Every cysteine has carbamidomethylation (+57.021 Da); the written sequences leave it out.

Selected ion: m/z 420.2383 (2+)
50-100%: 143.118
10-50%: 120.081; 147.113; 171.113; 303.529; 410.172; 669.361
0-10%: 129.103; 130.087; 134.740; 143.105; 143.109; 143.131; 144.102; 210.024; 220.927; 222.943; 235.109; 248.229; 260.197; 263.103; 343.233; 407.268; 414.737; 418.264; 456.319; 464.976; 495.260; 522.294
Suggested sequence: GLFDFIK
Match probability: 0.98
Other candidates: none in contention
Calculated mass: 838.4589 Da; Precursor error: +3.8 ppm; Intensity explained: 78%; Bonds covered: 5 of 6; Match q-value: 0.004
Peak annotations: 147.113: y1; 260.197: y2; 407.268: y3; 522.294: y4; 669.361: y5; 171.113: b2; 129.103: y1-H2O; 130.087: y1-NH3; 143.118: a2; 235.109: int(FD-CO); 263.103: int(FD); 410.172: int(FDF); 120.081: Imm-F

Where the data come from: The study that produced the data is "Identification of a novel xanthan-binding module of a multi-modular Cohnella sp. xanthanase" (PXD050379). Sample: Cohnella sp. Sample conditions: strain: 56 VKM B-36720; genome: JAZDQE000000000; material: culture supernatant (secretome); extract: in-gel tryptic digest. The peptides result from digestion with trypsin. The measurements used Q Exactive HF as the mass spectrometer and HCD for fragmentation.